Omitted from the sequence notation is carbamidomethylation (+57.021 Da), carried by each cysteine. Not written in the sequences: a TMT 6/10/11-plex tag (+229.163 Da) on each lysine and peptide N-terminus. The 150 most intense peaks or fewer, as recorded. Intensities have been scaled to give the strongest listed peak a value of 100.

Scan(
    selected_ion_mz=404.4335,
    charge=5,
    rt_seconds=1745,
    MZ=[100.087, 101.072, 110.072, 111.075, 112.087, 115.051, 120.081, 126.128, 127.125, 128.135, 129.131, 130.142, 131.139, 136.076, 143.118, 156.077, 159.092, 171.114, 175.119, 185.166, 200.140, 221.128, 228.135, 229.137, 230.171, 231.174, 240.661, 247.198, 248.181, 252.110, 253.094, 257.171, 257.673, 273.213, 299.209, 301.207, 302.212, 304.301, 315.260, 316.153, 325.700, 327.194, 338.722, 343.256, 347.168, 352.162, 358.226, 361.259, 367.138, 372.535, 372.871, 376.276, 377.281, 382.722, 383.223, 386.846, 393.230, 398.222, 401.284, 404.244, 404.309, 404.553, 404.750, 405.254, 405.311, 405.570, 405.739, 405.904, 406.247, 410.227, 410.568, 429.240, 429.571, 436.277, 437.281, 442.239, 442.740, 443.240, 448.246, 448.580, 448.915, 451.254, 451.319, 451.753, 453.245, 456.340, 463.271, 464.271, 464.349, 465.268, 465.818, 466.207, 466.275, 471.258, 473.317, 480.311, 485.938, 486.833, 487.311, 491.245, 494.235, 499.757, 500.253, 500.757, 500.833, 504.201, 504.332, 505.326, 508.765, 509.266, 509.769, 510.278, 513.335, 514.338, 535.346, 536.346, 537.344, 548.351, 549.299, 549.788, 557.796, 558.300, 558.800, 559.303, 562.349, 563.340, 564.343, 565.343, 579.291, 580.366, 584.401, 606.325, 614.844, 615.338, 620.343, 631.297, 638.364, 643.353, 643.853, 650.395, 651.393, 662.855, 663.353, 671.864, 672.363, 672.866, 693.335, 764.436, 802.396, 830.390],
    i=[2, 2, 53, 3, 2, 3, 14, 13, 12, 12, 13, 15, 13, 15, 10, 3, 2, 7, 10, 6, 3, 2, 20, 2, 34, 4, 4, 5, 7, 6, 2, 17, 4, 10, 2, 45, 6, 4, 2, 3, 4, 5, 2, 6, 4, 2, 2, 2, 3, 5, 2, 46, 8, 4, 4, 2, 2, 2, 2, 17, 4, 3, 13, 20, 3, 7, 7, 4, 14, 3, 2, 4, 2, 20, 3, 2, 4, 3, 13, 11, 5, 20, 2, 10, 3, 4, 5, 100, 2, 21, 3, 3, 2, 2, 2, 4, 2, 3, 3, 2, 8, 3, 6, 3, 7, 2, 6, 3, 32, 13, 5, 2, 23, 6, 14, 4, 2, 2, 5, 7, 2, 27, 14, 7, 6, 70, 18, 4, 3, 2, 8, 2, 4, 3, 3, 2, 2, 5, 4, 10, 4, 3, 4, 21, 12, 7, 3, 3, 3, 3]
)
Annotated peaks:
y1 +K: 376.28
y2 +H: 513.34
y2++: 257.17
y3 +H: 650.40
y3++: 325.70
y4 +N: 764.44
y4++: 382.72
y5++ +H: 451.25
y6++ +D: 508.77
y7++ +V: 558.30
y7+++: 372.54
y8++ +L: 614.84
y8+++: 410.23
y9++ +G: 643.35
y9+++: 429.24
y10++ +G: 671.86
y10+++: 448.25
y11+++ +I: 485.94
b1 +A: 301.21
b2 +Y: 464.27
b3 +V: 563.34
y5-NH3++: 442.74
y6-H2O++: 499.76
y6-NH3++: 500.25
y7-H2O++: 549.30
y7-NH3++: 549.79
y8-NH3++: 606.33
y10-H2O++: 662.86
y10-NH3++: 663.35
a1: 273.21
a2: 436.28
a3: 535.35
internal-GG: 115.05
internal-IG-CO: 143.12
internal-IG: 171.11
internal-IGG: 228.14
internal-HN: 252.11
internal-DH: 253.09
internal-VDH: 352.16
internal-DHN: 367.14
internal-VDHN: 466.21
immonium H: 110.07
immonium Y: 136.08
whole tag: 230.17
reporter ion: 126.13
reporter ion: 127.13
reporter ion: 128.14
reporter ion: 129.13
reporter ion: 130.14
reporter ion: 131.14
immonium H isotope: 111.08
internal-IGG isotope: 229.14
whole tag isotope: 231.17
y2++ isotope: 257.67
b1 isotope: 302.21
y7+++ isotope: 372.87
y1 isotope: 377.28
y4++ isotope: 383.22
y9+++ isotope: 429.57
a2 isotope: 437.28
y5-NH3++ isotope: 443.24
y10+++ isotope: 448.58
y10+++ 2nd isotope: 448.92
y5++ isotope: 451.75
y6-NH3++ isotope: 500.76
y6++ isotope: 509.27
y6++ 2nd isotope: 509.77
y2 isotope: 514.34
a3 isotope: 536.35
y7++ isotope: 558.80
y7++ 2nd isotope: 559.30
b3 isotope: 564.34
b3 2nd isotope: 565.34
y9++ isotope: 643.85
y3 isotope: 651.39
y10++ isotope: 672.36
y10++ 2nd isotope: 672.87
Plausible peptides:
#1 AYVIGGLVDHNHHK, 99%
Modified residues: only the fixed ones; Formula: C86[13C]8H146N24[15N]2O23; Precursor error: +2.4 ppm; Intensity explained: 74%; Cleavages seen: 13 of 13; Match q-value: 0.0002; Order taken from the database: none

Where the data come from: Species sampled: Rattus norvegicus. Sample conditions: material: adenohypophysis; multiplexed conditions: negative control and GnRH (gonadorelin) treated. The protein sample was treated with trypsin for digestion. Fragmentation by HCD; spectra measured on Q Exactive HF.